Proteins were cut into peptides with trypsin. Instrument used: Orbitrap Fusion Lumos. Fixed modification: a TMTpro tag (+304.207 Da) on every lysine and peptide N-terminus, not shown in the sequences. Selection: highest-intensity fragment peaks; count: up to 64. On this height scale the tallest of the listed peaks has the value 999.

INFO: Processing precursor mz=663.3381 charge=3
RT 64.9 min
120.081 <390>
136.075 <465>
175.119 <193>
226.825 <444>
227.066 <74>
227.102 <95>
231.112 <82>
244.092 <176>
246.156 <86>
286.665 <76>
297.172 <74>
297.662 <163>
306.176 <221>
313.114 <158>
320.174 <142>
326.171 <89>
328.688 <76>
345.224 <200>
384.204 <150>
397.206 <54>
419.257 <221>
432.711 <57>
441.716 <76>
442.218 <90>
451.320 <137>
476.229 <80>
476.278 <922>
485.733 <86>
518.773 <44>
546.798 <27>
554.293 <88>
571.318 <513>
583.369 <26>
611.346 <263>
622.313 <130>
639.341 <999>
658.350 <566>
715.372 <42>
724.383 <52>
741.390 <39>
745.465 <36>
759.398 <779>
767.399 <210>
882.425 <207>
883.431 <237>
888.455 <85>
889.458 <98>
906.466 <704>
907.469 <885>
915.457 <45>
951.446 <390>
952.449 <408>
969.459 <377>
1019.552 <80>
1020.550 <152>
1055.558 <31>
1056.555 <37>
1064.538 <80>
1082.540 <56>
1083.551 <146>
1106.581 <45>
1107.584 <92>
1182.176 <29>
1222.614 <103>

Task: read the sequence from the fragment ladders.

Given a precursor m/z of 663.3381 and a charge of 3+, the neutral mass equals 1986.992 Da.

From the C-terminus, the y series, with water plus one proton (19.018) as its origin:
y1 175.119: +156.101 = R
y2 246.156: +71.037 = A
y3 345.224: +99.068 = V
y5 571.318: +226.094 = a mass that would fit E + P
y6 658.350: +87.032 = S
y7 759.398: +101.048 = T
y8 906.466: +147.068 = F
y9 1019.552: +113.086 = L/I
y10 1106.581: +87.029 = S
Final y -> MH+: 881.42 = a gap, left open

b ladder from the N-terminus, baseline proton = 1.007:
b1 419.257: +418.250 = N with the terminal +304.21
b2 476.278: +57.021 = G
b3 639.341: +163.063 = Y
b4 767.399: +128.058 = Q
b5 882.425: +115.026 = D
b6 969.459: +87.034 = S
b7 1082.540: +113.081 = L/I

That gives NGYQDSLFTS[226.094]VAR; these steps do not settle the rest. Any L could be I.

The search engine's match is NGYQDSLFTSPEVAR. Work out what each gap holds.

226.094 Da is PE, whose residues add up to 226.095.
Its calculated mass is 1986.997 Da, and the precursor gives 1986.992.

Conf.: 0.99
Explained peaks: 175.119 [y1], 246.156 [y2], 345.224 [y3], 571.318 [y5], 658.350 [y6], 759.398 [y7], 906.466 [y8], 1019.552 [y9], 1106.581 [y10], 419.257 [b1], 476.278 [b2], 639.341 [b3], 767.399 [b4], 882.425 [b5], 969.459 [b6], 1082.540 [b7], 554.293 [y5-NH3], 741.390 [y7-H2O], 888.455 [y8-H2O], 622.313 [b3-NH3], 951.446 [b6-H2O], 1064.538 [b7-H2O], 611.346 [a3], 227.102 [internal PE], 244.092 [internal QD], 326.171 [internal PEV], 397.206 [internal PEVA], 120.081 [Imm-F], 136.075 [Imm-Y], 952.449 [b6-H2O M+1]